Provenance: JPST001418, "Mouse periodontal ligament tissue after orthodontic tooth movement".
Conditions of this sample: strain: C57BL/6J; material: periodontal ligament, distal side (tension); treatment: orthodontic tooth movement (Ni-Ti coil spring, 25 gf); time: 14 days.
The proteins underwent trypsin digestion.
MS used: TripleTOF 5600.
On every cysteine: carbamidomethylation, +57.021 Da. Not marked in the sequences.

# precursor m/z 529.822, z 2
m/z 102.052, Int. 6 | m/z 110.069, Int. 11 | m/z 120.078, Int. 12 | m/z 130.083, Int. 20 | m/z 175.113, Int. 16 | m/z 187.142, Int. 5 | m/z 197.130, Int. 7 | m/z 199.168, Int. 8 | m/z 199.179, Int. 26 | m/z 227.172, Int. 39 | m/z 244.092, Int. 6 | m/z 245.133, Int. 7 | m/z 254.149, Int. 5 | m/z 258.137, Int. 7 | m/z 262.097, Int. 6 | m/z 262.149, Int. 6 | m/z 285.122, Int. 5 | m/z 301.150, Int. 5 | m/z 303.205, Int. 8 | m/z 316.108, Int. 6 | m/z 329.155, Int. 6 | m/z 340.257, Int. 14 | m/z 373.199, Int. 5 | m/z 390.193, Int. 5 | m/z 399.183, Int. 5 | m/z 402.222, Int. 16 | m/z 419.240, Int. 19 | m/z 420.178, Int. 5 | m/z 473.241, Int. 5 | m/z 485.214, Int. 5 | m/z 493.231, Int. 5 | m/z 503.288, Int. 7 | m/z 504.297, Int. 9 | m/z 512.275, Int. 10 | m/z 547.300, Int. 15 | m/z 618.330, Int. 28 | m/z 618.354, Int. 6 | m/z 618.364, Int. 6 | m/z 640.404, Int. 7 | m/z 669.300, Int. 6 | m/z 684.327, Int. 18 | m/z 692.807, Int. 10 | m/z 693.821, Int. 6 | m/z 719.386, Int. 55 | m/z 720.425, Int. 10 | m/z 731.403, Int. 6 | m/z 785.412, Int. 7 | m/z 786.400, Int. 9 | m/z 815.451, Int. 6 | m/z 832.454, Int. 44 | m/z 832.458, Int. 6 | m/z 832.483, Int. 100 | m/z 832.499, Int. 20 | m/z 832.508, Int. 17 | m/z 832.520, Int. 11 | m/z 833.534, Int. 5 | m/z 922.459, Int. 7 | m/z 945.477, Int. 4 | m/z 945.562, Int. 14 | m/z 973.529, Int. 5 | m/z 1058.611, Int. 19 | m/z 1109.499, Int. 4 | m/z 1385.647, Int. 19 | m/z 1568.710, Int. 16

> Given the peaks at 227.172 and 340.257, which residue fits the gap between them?
The gap equals 113.085 and corresponds to leucine or isoleucine (L/I), which has a residue mass of 113.084.

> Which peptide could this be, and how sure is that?
IILTAQPFR (prob. 99%)

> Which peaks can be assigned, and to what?
ion	m/z
y6	719.386
b2	227.172
y5	618.330
a2	199.179
y3	419.240
y4	547.300
y8	945.562
b3	340.257
immonium F	120.078
b7-17	720.425
b6	640.404
y7	832.458
y7-17	815.451
int(TAQ)	301.150

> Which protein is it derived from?
Neutral alpha-glucosidase AB (Ganab, Q8BHN3), residues 149 to 157.